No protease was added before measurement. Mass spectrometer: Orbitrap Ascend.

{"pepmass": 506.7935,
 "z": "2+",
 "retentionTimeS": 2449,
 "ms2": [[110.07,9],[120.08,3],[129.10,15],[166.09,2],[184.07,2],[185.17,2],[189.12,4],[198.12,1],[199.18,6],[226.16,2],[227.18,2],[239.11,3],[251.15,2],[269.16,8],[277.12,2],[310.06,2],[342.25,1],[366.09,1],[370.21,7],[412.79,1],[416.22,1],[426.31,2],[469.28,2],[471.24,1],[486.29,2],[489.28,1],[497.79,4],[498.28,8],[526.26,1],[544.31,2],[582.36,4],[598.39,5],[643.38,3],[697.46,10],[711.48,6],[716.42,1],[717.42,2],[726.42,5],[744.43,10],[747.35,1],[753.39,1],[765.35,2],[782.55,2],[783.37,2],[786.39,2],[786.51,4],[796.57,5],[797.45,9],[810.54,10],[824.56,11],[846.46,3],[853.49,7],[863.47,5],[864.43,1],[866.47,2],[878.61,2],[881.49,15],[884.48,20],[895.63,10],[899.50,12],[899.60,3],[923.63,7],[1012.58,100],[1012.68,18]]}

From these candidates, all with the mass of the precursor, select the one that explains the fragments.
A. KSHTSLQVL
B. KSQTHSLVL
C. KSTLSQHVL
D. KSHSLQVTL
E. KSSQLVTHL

Option: E; peptide: KSSQLVTHL. b and y ions with a match: 3 for A, 3 for B, 3 for C, 3 for D and 10 for E.

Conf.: 99%
What each peak is:
269.16,y2 +HL
370.21,y3 +T
469.28,y4 +V
582.36,y5 +L
797.45,y7 +SQ
884.48,y8 +S
544.31,b5
643.38,b6 +V
744.43,b7 +T
881.49,b8 +H
251.15,y2-H2O
866.47,y8-H2O
198.12,b2-H2O
726.42,b7-H2O
863.47,b8-H2O
853.49,a8
497.79,parent-H2O²⁺
498.28,parent-NH3²⁺
1012.58,parent
416.22,internal-SSQL
110.07,H immonium